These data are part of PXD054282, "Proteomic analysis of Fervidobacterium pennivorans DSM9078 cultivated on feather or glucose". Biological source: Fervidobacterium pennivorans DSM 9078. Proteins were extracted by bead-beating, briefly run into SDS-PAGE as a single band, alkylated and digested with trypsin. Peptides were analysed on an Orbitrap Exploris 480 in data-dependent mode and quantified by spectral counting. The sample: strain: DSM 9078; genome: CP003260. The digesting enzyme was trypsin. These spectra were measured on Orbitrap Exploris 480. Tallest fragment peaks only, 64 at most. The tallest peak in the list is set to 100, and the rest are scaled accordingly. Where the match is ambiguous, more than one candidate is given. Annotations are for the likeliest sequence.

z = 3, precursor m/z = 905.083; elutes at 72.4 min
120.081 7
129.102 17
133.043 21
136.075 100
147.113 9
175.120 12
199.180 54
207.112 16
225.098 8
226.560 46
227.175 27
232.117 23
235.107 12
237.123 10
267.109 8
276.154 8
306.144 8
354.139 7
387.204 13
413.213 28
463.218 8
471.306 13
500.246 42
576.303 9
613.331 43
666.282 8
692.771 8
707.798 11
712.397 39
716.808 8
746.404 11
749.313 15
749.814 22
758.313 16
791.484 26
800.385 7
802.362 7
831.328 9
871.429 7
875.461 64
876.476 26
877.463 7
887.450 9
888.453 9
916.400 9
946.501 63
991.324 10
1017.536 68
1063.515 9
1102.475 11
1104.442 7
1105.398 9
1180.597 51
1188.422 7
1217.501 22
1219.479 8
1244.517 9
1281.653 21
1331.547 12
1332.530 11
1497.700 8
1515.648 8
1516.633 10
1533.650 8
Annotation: 129.10 -> y1-H2O; 133.04 -> immonium C(cam); 136.08 -> immonium Y; 147.11 -> y1; 199.18 -> a2; 207.11 -> y3++; 225.10 -> SH internal; 227.18 -> b2; 235.11 -> YA internal; 267.11 -> HE internal; 276.15 -> y2; 306.14 -> YAA internal; 354.14 -> SHE internal; 387.20 -> b3; 413.21 -> y3; 500.25 -> y4; 613.33 -> y5; 666.28 -> b10++; 707.80 -> b11-H2O++; 712.40 -> y6; 716.81 -> b11++; 758.31 -> b12-H2O++; 802.36 -> b6; 875.46 -> y7; 916.40 -> b7; 946.50 -> y8; 1017.54 -> y9; 1102.48 -> b8; 1180.60 -> y10; 1217.50 -> b9; 1281.65 -> y11; 1331.55 -> b10; 1515.65 -> b12-H2O; 1516.63 -> b12-NH3; 1533.65 -> b12
Possible peptides:
* ILC(cam)YDHNWDNTTYAAYVLSHEK, probability 99%
Modifications: carbamidomethylation on C3; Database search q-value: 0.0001; From protein: O-glycosyl hydrolase (Ferpe_0453, H9UAQ0); Residues the ladder does not order: Y4-H6